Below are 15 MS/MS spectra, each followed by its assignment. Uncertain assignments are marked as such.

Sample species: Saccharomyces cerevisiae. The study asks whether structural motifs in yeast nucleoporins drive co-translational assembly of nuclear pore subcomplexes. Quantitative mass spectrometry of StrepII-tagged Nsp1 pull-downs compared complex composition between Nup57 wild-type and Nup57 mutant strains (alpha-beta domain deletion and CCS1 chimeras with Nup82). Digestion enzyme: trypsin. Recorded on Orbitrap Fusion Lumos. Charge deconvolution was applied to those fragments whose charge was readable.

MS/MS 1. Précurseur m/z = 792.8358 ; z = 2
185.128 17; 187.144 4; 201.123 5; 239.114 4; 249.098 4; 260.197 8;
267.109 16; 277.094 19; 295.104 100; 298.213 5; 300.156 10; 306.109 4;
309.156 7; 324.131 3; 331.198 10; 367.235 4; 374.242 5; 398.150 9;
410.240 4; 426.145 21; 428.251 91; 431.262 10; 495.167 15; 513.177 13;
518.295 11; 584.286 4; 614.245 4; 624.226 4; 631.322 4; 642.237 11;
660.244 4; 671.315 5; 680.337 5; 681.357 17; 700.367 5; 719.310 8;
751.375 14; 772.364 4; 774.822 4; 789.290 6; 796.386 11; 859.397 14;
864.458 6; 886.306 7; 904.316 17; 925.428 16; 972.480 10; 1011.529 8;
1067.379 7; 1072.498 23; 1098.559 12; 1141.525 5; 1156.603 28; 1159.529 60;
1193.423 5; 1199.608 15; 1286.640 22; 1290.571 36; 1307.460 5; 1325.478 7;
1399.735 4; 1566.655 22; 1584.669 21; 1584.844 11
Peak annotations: 260.197 [y2 +LK] | 374.242 [y3 +N] | 431.262 [y4 +G] | 518.295 [y5 +S] | 681.357 [y6 +Y] | 796.386 [y7 +D] | 925.428 [y8 +E] | 1072.498 [y9 +F] | 1159.529 [y10 +S] | 1290.571 [y11 +M] | 295.104 [b2 +(fo)-EH] | 426.145 [b3 +M] | 513.177 [b4 +S] | 660.244 [b5 +F] | 789.290 [b6 +E] | 904.316 [b7 +D] | 1067.379 [b8 +Y] | 1325.478 [b11 +SGN] | 1141.525 [y10-H2O] | 277.094 [b2-H2O] | 495.167 [b4-H2O] | 642.237 [b5-H2O] | 886.306 [b7-H2O] | 1193.423 [b10-H2O] | 1307.460 [b11-H2O] | 267.109 [a2] | 398.150 [a3] | 1584.669 [precursor]
Interpretation: (fo)-EHMSFEDYSGNLK - highly likely, 90%
Mods: formylation on the N-terminus | Error: +0.5 ppm | Share of listed intensity explained: 56% | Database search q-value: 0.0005

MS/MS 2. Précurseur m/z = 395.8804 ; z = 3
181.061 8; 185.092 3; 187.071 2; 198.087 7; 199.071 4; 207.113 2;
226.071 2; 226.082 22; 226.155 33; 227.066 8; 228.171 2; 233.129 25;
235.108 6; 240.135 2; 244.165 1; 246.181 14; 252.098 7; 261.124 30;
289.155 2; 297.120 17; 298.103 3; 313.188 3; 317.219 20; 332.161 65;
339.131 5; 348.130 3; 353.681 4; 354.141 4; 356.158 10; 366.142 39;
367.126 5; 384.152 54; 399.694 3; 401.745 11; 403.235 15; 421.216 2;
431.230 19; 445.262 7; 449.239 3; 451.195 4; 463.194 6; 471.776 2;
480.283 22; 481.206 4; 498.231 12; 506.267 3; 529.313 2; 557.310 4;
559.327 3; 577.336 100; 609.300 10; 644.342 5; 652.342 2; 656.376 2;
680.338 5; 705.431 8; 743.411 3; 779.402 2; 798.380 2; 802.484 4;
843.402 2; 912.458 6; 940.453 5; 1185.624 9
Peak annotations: 246.181 [y2 +VK] | 317.219 [y3 +A] | 480.283 [y4 +Y] | 577.336 [y5 +P] | 705.431 [y6 +K] | 802.484 [y7 +P] | 401.745 [y7 2+] | 471.776 [y9 2+ +AS(-h2o)] | 384.152 [b4] | 481.206 [b5 +P] | 609.300 [b6 +K] | 353.681 [b7 2+ +P] | 940.453 [b9 +YA] | 228.171 [y2-H2O] | 226.082 [b2-H2O] | 227.066 [b2-NH3] | 297.120 [b3-H2O] | 298.103 [b3-NH3] | 366.142 [b4-H2O] | 367.126 [b4-NH3] | 463.194 [b5-H2O] | 356.158 [a4] | 912.458 [a9] | 1185.624 [precursor] | 187.071 [int(DA)] | 207.113 [int(YA-CO)] | 226.155 [int(PK)] | 233.129 [int(PY-CO)] | 235.108 [int(YA)] | 261.124 [int(PY)] | 332.161 [int(PYA)] | 431.230 [int(PYAV)] | 557.310 [int(PKPYA)] | 656.376 [int(PKPYAV)]
Interpretation: QDAS(-h2o)PKPYAVK - more likely than not, 70%; or QD(-h2o)ASPKPYAVK - less likely, 10%

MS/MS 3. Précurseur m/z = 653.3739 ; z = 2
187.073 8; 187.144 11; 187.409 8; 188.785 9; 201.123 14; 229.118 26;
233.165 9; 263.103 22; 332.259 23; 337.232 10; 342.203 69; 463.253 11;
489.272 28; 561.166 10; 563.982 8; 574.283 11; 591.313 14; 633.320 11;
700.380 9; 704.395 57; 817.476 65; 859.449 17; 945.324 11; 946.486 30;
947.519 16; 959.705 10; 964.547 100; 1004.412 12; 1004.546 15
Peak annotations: 463.253 [y4] | 591.313 [y5 +Q] | 704.395 [y6 +I] | 817.476 [y7 +I] | 964.547 [y8 +F] | 229.118 [b2 +(fo)-SI] | 342.203 [b3 +L] | 489.272 [b4 +F] | 574.283 [y5-NH3] | 947.519 [y8-NH3] | 201.123 [a2]
Interpretation: (fo)-SILFIIQNTTK - highly likely, 85%
Mods: formylation on the N-terminus | Error: -0.6 ppm | Share of listed intensity explained: 64% | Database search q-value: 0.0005

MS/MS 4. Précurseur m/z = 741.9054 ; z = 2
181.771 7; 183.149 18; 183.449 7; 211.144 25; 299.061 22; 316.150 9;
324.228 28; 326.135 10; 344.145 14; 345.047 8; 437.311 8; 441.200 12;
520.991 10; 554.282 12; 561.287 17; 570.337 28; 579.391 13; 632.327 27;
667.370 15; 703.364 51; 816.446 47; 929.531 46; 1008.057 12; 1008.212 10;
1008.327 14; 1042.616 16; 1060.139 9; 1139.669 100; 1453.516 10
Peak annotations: 561.287 [y5] | 632.327 [y6 +A] | 703.364 [y7 +A] | 816.446 [y8 +L] | 929.531 [y9 +L] | 1042.616 [y10 +L] | 1139.669 [y11 +P] | 570.337 [y11 2+] | 344.145 [b3 +(fo)-DSL] | 441.200 [b4 +P] | 554.282 [b5 +L] | 667.370 [b6 +L] | 326.135 [b3-H2O] | 316.150 [a3] | 183.149 [int(LP-CO)] | 211.144 [int(LP)] | 324.228 [int(LPL)] | 437.311 [int(LPLL)] | 579.391 [int(PLLLAA)]
Interpretation: (fo)-DSLPLLLAAVEEGK - more likely than not, 75%; or DS(fo)LPLLLAAVEEGK - less likely, 10%

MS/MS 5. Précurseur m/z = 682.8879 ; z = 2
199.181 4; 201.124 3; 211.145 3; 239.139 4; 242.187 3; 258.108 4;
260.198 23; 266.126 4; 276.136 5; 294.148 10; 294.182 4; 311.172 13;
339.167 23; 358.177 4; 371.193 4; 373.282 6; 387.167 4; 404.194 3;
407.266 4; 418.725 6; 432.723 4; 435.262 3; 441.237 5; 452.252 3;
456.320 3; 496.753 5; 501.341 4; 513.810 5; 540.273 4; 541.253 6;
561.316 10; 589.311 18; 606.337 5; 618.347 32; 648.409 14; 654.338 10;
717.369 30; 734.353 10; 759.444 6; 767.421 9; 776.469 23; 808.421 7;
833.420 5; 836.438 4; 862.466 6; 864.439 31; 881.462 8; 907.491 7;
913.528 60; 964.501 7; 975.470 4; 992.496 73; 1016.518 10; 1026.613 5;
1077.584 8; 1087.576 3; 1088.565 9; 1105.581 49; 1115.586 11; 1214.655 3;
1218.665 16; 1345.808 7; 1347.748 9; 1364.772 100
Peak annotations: 260.198 [y2 +LK] | 373.282 [y3 +I] | 501.341 [y4 +Q] | 648.409 [y5 +F] | 776.469 [y6 +Q] | 913.528 [y7 +H] | 1026.613 [y8 +L] | 513.810 [y8 2+] | 339.167 [b3 +(pyro)-ENL] | 452.252 [b4 +L] | 589.311 [b5 +H] | 717.369 [b6 +Q] | 864.439 [b7 +F] | 432.723 [b7 2+] | 992.496 [b8 +Q] | 496.753 [b8 2+] | 1105.581 [b9 +I] | 1218.665 [b10 +L] | 242.187 [y2-H2O] | 759.444 [y6-NH3] | 975.470 [b8-NH3] | 1087.576 [b9-H2O] | 1088.565 [b9-NH3] | 311.172 [a3] | 561.316 [a5] | 836.438 [a7] | 964.501 [a8] | 1077.584 [a9] | 1364.772 [precursor] | 266.126 [int(HQ)] | 276.136 [int(QF)] | 404.194 [int(QFQ)] | 541.253 [int(HQFQ)]
Interpretation: (pyro)-ENLLHQFQILK - more likely than not, 70%

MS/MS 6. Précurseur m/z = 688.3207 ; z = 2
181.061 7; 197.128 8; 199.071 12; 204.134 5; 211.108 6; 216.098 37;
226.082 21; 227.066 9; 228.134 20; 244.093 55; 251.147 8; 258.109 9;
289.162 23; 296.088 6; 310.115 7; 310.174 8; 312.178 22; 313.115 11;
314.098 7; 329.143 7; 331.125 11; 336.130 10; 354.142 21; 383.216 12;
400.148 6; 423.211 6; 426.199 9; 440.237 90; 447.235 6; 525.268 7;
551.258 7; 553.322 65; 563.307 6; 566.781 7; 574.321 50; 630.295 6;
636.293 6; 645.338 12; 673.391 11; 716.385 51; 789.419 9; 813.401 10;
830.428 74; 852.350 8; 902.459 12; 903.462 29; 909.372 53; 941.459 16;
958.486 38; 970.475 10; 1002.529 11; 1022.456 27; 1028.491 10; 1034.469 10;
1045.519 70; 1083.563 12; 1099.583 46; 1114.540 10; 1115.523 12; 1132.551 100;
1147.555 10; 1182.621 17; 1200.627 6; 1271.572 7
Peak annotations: 312.178 [y2 +HR] | 383.216 [y3 +A] | 440.237 [y4 +G] | 553.322 [y5 +I] | 716.385 [y6 +Y] | 830.428 [y7 +N] | 958.486 [y8 +Q] | 1045.519 [y9 +S] | 1132.551 [y10 +S] | 566.781 [y10 2+] | 244.093 [b2 +NE] | 331.125 [b3 +S] | 423.211 [y4-NH3] | 813.401 [y7-NH3] | 941.459 [y8-NH3] | 1028.491 [y9-NH3] | 1114.540 [y10-H2O] | 1115.523 [y10-NH3] | 226.082 [b2-H2O] | 227.066 [b2-NH3] | 313.115 [b3-H2O] | 314.098 [b3-NH3] | 400.148 [b4-H2O] | 216.098 [a2]
Interpretation: NESSQNYIGAHR - almost certain, 99%
Mods: none | Error: -0.6 ppm | Share of listed intensity explained: 58% | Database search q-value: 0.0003

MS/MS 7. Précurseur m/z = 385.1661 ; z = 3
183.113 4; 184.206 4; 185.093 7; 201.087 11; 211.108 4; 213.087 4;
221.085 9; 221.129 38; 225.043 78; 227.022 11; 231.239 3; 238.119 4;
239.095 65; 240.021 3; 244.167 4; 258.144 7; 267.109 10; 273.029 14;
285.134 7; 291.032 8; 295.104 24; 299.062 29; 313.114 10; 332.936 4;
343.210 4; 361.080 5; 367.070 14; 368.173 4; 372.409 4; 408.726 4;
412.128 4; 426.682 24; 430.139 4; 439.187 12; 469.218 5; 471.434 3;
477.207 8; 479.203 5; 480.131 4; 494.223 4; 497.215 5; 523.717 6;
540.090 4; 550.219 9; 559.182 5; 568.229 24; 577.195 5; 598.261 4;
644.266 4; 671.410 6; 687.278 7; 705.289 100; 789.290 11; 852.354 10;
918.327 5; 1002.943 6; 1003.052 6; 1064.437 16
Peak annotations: 439.187 [y3 +M(diox)EK] | 568.229 [y4 +E] | 705.289 [y5 +H] | 852.354 [y6 +F] | 426.682 [y6 2+] | 477.207 [y7 2+ +T] | 201.087 [b2 +AE] | 258.144 [y2-H2O] | 550.219 [y4-H2O] | 687.278 [y5-H2O] | 1064.437 [y8-H2O] | 412.128 [int(HEM(diox)-H2O)] | 430.139 [int(HEM(diox))] | 559.182 [int(HEM(diox)E)]
Interpretation: AETFHEM(diox)EK - highly likely, 90%
Mods: dioxidation on M7 | Error: +0.6 ppm | Share of listed intensity explained: 34% | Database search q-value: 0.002

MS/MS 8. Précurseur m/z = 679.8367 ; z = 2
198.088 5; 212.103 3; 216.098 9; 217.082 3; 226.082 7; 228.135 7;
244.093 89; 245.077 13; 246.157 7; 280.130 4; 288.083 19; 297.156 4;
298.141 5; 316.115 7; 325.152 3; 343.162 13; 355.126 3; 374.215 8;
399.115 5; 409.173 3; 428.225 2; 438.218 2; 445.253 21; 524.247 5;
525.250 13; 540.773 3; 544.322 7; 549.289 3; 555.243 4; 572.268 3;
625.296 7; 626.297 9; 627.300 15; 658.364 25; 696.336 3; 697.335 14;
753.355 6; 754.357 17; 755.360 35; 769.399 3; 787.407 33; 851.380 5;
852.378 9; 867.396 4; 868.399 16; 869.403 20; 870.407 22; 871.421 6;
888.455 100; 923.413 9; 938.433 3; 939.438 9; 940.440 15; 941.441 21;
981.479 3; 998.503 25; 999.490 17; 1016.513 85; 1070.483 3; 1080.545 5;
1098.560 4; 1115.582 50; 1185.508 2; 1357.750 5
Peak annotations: 246.157 [y2 +AR] | 374.215 [y3 +Q] | 445.253 [y4 +A] | 544.322 [y5 +V] | 658.364 [y6 +N] | 787.407 [y7 +E] | 888.455 [y8 +T] | 1016.513 [y9 +Q] | 1115.582 [y10 +V] | 244.093 [b2 +N(deam)Q] | 343.162 [b3 +V] | 572.268 [b5 +QT] | 428.225 [y4-NH3] | 769.399 [y7-H2O] | 871.421 [y8-NH3] | 998.503 [y9-H2O] | 999.490 [y9-NH3] | 1098.560 [y10-NH3] | 549.289 [y10-H2O 2+] | 226.082 [b2-H2O] | 325.152 [b3-H2O] | 555.243 [b5-NH3] | 216.098 [a2] | 228.135 [int(QV)]
Interpretation: N(deam)QVQTENVAQAR - more likely than not, 70%; or NQ(deam)VQTENVAQAR - less likely, 25%

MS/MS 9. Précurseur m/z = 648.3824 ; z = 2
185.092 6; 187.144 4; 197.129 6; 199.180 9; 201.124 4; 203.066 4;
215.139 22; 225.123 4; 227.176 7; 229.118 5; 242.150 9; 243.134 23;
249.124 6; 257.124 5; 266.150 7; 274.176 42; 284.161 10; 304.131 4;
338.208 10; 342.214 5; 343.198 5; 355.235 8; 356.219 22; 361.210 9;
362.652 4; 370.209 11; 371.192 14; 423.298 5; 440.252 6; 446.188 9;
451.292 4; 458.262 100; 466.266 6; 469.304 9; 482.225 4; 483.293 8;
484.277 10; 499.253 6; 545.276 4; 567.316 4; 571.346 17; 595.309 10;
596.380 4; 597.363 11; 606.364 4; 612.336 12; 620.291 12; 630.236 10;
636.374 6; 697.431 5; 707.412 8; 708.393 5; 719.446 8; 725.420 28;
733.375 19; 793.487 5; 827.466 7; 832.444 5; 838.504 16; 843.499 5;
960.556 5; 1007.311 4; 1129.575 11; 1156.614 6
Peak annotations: 274.176 [y2 +VK(fo)] | 361.210 [y3 +S] | 458.262 [y4 +P] | 571.346 [y5 +L] | 827.466 [y8 +QGA] | 243.134 [b2 +EI] | 356.219 [b3 +L] | 469.304 [b4 +I] | 597.363 [b5 +Q] | 725.420 [b7 +GA] | 838.504 [b8 +L] | 343.198 [y3-H2O] | 440.252 [y4-H2O] | 225.123 [b2-H2O] | 338.208 [b3-H2O] | 451.292 [b4-H2O] | 636.374 [b6-H2O] | 707.412 [b7-H2O] | 708.393 [b7-NH3] | 215.139 [a2] | 185.092 [int(PS)] | 199.180 [int(IL-CO)] | 227.176 [int(IL)] | 242.150 [int(IQ)] | 257.124 [int(QGA)] | 266.150 [int(PSV-H2O)] | 284.161 [int(PSV)] | 355.235 [int(LIQ)] | 370.209 [int(IQGA)]
Interpretation: EILIQGALPSVK(fo) - more likely than not, 80%; or EILIQGALPS(fo)VK - less likely, 10%

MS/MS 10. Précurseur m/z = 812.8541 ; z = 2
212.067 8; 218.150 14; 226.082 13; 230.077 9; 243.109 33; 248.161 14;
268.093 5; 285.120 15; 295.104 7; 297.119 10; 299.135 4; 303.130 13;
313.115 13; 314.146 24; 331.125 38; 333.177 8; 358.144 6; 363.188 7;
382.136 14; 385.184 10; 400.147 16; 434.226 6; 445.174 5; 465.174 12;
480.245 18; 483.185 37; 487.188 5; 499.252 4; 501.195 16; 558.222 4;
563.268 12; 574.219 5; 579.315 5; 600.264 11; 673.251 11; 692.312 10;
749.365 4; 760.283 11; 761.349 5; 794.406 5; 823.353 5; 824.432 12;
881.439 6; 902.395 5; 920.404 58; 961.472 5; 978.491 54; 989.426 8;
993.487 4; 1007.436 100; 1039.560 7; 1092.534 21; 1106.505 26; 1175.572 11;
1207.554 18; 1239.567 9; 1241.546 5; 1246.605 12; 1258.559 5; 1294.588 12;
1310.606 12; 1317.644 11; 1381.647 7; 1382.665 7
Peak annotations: 248.161 [y2 +TK] | 363.188 [y3 +D] | 434.226 [y4 +A] | 563.268 [y5 +E] | 692.312 [y6 +E] | 823.353 [y7 +M] | 920.404 [y8 +P] | 1007.436 [y9 +S] | 1106.505 [y10 +V] | 1207.554 [y11 +T] | 1294.588 [y12 +S] | 230.077 [b2 +(fo)-SN] | 331.125 [b3 +T] | 902.395 [y8-H2O] | 989.426 [y9-H2O] | 212.067 [b2-H2O] | 313.115 [b3-H2O] | 400.147 [b4-H2O] | 501.195 [b5-H2O] | 600.264 [b6-H2O] | 303.130 [a3] | 358.144 [int(PME)] | 445.174 [int(SPME)] | 487.188 [int(PMEE)] | 558.222 [int(PMEEA)] | 673.251 [int(PMEEAD)]
Interpretation: (fo)-SNTSTVSPMEEADTK - highly likely, 85%
Mods: formylation on the N-terminus | Error: +0.2 ppm | Share of listed intensity explained: 49% | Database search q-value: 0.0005

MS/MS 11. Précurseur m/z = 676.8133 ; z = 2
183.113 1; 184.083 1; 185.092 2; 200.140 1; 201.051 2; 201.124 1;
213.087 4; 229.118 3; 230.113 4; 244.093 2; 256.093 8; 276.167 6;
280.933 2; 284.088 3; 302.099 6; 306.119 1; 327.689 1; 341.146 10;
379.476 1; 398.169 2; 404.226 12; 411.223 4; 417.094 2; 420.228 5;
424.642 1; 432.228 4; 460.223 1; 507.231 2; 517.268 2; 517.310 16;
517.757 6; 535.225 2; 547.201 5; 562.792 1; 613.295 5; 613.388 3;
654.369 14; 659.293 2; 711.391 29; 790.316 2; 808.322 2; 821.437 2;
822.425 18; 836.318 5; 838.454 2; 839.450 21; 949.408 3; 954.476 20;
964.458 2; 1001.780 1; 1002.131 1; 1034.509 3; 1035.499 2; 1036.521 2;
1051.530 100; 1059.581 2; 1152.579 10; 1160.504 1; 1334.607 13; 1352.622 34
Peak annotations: 276.167 [y2 +TR] | 404.226 [y3 +Q] | 517.310 [y4 +L] | 654.369 [y5 +H] | 711.391 [y6 +G] | 839.450 [y7 +Q] | 420.228 [y7 2+] | 954.476 [y8 +D] | 1051.530 [y9 +P] | 1152.579 [y10 +T] | 201.051 [b2 +(fo)-GD] | 302.099 [b3 +T] | 836.318 [b8] | 949.408 [b9 +L] | 821.437 [y7-H2O] | 822.425 [y7-NH3] | 411.223 [y7-H2O 2+] | 1034.509 [y9-NH3] | 517.268 [y9-H2O 2+] | 517.757 [y9-NH3 2+] | 284.088 [b3-H2O] | 1160.504 [b11-H2O] | 808.322 [a8] | 1352.622 [precursor] | 185.092 [int(PD-CO)] | 213.087 [int(PD)] | 230.113 [int(QT)] | 244.093 [int(DQ)] | 341.146 [int(PDQ)] | 398.169 [int(PDQG)] | 535.225 [int(PDQGH)]
Interpretation: (fo)-GDTPDQGHLQTR - highly likely, 85%
Mods: formylation on the N-terminus | Error: +0.3 ppm | Share of listed intensity explained: 83% | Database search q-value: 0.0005

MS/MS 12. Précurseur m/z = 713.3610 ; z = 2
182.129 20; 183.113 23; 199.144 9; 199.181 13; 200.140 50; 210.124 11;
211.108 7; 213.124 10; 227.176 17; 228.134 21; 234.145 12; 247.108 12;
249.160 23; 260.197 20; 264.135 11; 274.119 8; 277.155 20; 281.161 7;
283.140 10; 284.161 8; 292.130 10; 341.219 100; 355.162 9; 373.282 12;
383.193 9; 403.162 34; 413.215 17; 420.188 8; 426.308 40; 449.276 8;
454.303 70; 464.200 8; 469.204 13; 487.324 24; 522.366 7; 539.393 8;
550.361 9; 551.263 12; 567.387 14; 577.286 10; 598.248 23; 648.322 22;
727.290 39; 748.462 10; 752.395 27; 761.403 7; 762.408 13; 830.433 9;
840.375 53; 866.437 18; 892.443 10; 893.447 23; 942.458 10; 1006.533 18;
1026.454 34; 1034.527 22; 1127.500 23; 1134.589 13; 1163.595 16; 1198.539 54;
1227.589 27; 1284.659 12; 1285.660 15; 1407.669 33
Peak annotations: 234.145 [y2 +SK] | 464.200 [y4 +DD] | 577.286 [y5 +L] | 648.322 [y6 +A] | 761.403 [y7 +I] | 892.443 [y8 +M] | 292.130 [b2 +QY] | 420.188 [b3 +Q] | 274.119 [b2-H2O] | 403.162 [b3-NH3] | 264.135 [a2] | 762.408 [y7 isotope] | 893.447 [y8 isotope]
Interpretation: QYQIMIALDDSK selected as M+1 - highly likely, 90%
Mods: none | Share of listed intensity explained: 14% | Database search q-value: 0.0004

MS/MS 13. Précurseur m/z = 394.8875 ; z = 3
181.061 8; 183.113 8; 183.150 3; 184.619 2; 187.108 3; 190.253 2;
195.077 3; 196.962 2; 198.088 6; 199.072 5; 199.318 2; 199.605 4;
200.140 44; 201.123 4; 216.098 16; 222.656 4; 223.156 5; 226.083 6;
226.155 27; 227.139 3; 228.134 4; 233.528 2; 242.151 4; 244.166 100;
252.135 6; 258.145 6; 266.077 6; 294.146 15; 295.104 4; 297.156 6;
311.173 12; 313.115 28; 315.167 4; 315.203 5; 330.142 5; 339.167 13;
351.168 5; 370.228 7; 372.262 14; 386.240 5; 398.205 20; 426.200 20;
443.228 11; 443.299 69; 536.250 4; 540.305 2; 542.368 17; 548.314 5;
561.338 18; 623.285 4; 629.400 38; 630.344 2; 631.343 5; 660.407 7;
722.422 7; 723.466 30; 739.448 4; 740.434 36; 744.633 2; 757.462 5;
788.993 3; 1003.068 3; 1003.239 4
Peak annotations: 244.166 [y2 +PK] | 372.262 [y3 +K] | 443.299 [y4 +A] | 542.368 [y5 +V] | 629.400 [y6 +S] | 315.203 [y6 2+] | 757.462 [y7 +Q] | 548.314 [y10 2+ +QN(-nh3)I] | 216.098 [b2 +SQ] | 313.115 [b3 +N(-nh3)] | 426.200 [b4 +I] | 226.155 [y2-H2O] | 227.139 [y2-NH3] | 739.448 [y7-H2O] | 740.434 [y7-NH3] | 370.228 [y7-H2O 2+] | 198.088 [b2-H2O] | 199.072 [b2-NH3] | 295.104 [b3-H2O] | 536.250 [b5-H2O] | 623.285 [b6-H2O] | 398.205 [a4] | 187.108 [int(SV)] | 200.140 [int(AK)] | 226.083 [int(QN(-nh3))] | 242.151 [int(IQ)] | 258.145 [int(SVA)] | 297.156 [int(QSV-H2O)] | 315.167 [int(QSV)] | 339.167 [int(QN(-nh3)I)] | 386.240 [int(SVAK)]
Interpretation: SQN(-nh3)IQSVAKPK - about even, 55%; or SQNIQ(-nh3)SVAKPK - less likely, 15%

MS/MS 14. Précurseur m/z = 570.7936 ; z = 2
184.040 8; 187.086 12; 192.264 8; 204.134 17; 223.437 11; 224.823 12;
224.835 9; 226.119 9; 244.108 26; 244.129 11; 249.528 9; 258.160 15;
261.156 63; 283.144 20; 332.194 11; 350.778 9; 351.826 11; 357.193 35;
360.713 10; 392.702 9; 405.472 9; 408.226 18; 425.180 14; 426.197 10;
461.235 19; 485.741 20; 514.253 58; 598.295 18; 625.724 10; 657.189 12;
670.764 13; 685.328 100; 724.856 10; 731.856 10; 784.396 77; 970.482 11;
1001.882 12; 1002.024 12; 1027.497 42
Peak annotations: 204.134 [y2 +GK] | 332.194 [y3 +Q] | 461.235 [y4 +E] | 598.295 [y5 +H] | 685.328 [y6 +S] | 784.396 [y7 +V] | 392.702 [y7 2+] | 970.482 [y8 +W] | 485.741 [y8 2+] | 1027.497 [y9 +G] | 514.253 [y9 2+] | 357.193 [b3 +IGW] | 244.108 [int(GW)]
Interpretation: IGWVSHEQGK - almost certain, 99%
Mods: none | Error: +0.3 ppm | Share of listed intensity explained: 56% | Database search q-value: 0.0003

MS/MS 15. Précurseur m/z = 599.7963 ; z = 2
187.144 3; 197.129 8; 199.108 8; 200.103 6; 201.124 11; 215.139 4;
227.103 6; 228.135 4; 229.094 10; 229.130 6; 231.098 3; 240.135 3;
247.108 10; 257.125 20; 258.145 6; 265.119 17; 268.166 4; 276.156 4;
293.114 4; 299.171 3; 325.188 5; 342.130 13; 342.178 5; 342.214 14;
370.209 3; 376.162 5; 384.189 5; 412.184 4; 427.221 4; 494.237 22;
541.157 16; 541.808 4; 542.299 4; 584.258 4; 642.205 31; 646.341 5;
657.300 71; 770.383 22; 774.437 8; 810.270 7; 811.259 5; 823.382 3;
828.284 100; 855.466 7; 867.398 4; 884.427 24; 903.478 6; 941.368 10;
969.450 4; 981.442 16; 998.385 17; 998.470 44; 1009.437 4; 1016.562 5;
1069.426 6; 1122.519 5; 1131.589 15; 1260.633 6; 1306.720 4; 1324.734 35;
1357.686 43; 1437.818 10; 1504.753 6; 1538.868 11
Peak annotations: 494.237 [y3 +TW(diox)R] | 657.300 [y4 +Y] | 770.383 [y5 +L] | 884.427 [y6 +N] | 998.470 [y7 +N] | 201.124 [b2 +SI] | 542.299 [b5 +NNL] | 376.162 [y2-NH3] | 867.398 [y6-NH3] | 981.442 [y7-NH3] | 412.184 [b4-NH3] | 342.178 [int(INN)]
Interpretation: SINNLYTW(diox)R - highly likely, 90%
Mods: dioxidation on W8 | Error: +0.2 ppm | Share of listed intensity explained: 30% | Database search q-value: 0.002